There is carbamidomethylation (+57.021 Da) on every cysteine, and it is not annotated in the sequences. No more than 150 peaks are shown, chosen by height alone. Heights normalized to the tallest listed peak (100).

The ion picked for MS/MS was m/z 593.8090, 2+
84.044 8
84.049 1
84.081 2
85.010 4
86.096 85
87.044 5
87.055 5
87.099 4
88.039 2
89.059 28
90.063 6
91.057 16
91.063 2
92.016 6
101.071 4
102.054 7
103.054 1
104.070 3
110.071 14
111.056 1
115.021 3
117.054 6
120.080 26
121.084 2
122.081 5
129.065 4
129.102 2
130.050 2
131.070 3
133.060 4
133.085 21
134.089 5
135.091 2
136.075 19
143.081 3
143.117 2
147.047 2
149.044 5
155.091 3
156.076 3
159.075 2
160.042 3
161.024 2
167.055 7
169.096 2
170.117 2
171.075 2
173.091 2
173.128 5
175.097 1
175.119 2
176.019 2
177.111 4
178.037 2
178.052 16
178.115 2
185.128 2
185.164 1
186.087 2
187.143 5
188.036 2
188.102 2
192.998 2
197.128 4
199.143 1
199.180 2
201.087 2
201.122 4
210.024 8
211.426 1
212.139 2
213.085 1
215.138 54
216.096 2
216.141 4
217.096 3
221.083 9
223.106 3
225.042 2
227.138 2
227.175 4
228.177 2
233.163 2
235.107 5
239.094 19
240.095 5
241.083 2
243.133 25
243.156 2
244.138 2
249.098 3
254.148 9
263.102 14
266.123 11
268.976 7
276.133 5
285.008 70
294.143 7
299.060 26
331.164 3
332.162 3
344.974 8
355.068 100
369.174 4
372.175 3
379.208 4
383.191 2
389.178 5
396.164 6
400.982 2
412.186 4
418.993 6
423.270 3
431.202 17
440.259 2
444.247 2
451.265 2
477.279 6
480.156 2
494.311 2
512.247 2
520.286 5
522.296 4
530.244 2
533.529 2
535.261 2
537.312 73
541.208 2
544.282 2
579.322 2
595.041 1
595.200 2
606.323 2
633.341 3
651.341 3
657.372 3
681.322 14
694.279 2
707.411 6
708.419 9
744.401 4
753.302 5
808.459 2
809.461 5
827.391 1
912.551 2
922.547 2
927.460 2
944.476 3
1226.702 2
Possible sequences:
* LEEASLLHQF - fairly confident, 85%
* other - doubtful, 15%
Modified residues: none
Molecular formula: C54H83N13O17
Monoisotopic mass: 1185.6030 Da
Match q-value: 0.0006
Source protein: Spectrin beta chain, non-erythrocytic 1 (Sptbn1, Q62261)
Protein positions: 740-749
Protein's organism: Mus musculus
Measured neutral mass: 1185.603 Da
Residues the ladder does not order: L1-E2, Q9-F10
Assignments:
84.044 → Imm-E-H2O
86.096 → Imm-L/I
87.099 → Imm-L/I 13C
101.071 → Imm-Q
102.054 → Imm-E
110.071 → Imm-H
120.080 → Imm-F
121.084 → Imm-F 13C
215.138 → a2
216.141 → a2 13C
243.133 → b2
244.138 → b2 13C
276.133 → y2-H2O
294.143 → y2
372.175 → b3
379.208 → internal-LHQ
431.202 → y3
451.265 → internal-SLLH
530.244 → b5
544.282 → y4
657.372 → y5
744.401 → y6
927.460 → y8-NH3
944.476 → y8

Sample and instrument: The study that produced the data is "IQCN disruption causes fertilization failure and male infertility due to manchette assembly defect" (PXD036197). Source species: Mus musculus. The sample: strain: C57BL/6J; material: testis; time: 8 weeks of age; extract: calmodulin immunoprecipitation eluate. Protease used: trypsin. The instrument used was Q Exactive HF. Multiply charged fragments may be listed at their singly charged m/z, since the data were charge-deconvoluted.